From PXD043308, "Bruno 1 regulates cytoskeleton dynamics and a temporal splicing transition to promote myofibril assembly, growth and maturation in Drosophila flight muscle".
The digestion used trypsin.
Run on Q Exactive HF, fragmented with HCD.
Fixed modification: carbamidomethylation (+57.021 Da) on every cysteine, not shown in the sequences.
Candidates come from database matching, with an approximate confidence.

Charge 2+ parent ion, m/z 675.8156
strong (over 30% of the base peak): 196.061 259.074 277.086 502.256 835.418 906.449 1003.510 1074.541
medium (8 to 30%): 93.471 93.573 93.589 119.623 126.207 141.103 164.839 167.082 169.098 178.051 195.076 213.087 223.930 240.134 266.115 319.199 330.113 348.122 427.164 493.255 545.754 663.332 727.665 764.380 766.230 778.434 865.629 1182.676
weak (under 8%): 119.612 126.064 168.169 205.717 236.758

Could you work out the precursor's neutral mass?
1349.617 Da; that is (m/z − 1.00728) times 2.

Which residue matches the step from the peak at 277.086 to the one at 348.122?
The distance between the peaks is 71.036, which fits the residue mass of alanine (A), 71.037.

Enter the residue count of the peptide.
The peptide has 13 residues.

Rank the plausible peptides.
EM[Oxidation]APAATDTQTAK
Assignment confidence: 99%

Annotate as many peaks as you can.
ion	m/z
internal AP-CO	141.103
internal AP	169.098
b2-CH4SO	213.087
internal APA	240.134
b2-H2O	259.074
b2	277.086
y3	319.199
b3-H2O	330.113
b3	348.122
b4-H2O	427.164
y10-H2O++	493.255
y10++	502.256
y6	663.332
y7	764.380
y8	835.418
y9	906.449
y10	1003.510
y11	1074.541

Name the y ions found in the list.
y3, y6, y7, y8, y9, y10 and y11.

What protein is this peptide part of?
NADP-retinol dehydrogenase (CG30491;CG30495, Q7JUS1), residues 301 to 313.

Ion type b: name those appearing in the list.
b2 and b3.

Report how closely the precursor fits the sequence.
The theoretical m/z is 675.8139, which gives an error of +2.5 ppm.